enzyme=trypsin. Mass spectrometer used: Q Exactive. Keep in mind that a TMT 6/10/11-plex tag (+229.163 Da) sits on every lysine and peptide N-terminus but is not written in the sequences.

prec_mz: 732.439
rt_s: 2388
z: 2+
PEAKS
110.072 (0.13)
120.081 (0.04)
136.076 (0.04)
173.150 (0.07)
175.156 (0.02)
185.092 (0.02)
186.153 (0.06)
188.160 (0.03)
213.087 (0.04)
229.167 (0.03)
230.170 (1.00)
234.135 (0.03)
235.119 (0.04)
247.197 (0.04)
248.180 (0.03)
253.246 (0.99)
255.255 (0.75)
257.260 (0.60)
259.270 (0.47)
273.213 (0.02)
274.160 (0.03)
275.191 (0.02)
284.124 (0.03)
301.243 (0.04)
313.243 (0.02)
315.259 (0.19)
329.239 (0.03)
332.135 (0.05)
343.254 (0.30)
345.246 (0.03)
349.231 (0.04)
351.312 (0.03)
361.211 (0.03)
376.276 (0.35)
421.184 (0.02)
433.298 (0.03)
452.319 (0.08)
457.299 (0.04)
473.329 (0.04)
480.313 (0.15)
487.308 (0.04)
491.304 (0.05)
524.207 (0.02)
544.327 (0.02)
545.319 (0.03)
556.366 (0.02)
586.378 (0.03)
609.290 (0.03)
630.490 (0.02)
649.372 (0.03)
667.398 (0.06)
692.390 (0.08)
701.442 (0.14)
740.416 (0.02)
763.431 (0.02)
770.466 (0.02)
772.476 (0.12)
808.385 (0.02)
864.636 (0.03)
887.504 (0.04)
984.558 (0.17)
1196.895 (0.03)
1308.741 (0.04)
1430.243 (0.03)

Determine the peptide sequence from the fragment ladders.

The precursor's neutral mass is 1462.863 Da, given m/z 732.439 and charge 2+.

The y series goes from the C-terminus, and its starting value is water plus a proton (19.018):
y1 376.276: +357.258 = K(+229.16)
y2 491.304: +115.028 = D
y4 701.442: +210.138 = possibly L/I + P
y5 772.476: +71.034 = A
y6 887.504: +115.028 = D
y7 984.558: +97.054 = P
Step from the last y ion to MH+: 479.31 = possibly H + L/I, after taking off the terminal +229.16

b ions, from the N-terminus, starting at a proton (1.007):
b1 343.254: +342.247 = L/I with the terminal +229.16
b2 480.313: +137.059 = H
b4 692.390: +212.077 = possibly D + P
b5 763.431: +71.041 = A

Reading, N- to C-terminus: LHPDA<gap 210.138>DK (unresolved stretches are given as masses). Leu and Ile weigh the same, so both are written L.

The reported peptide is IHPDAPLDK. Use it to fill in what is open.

210.138 Da is PL, whose residues add up to 210.137.
The peptide's calculated mass is 1462.855 Da.

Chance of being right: 0.99
Peak assignments: immonium H = 110.07 | whole tag = 230.17 | internal PDA = 284.12 | a1 = 315.26 | b1 = 343.25 | y1 = 376.28 | internal HPDA = 421.18 | a2 = 452.32 | b2 = 480.31 | y2 = 491.30 | y3-18 = 586.38 | internal PDAPLD = 609.29 | b4 = 692.39 | y4 = 701.44 | b5 = 763.43 | y5 = 772.48 | y6 = 887.50 | y7 = 984.56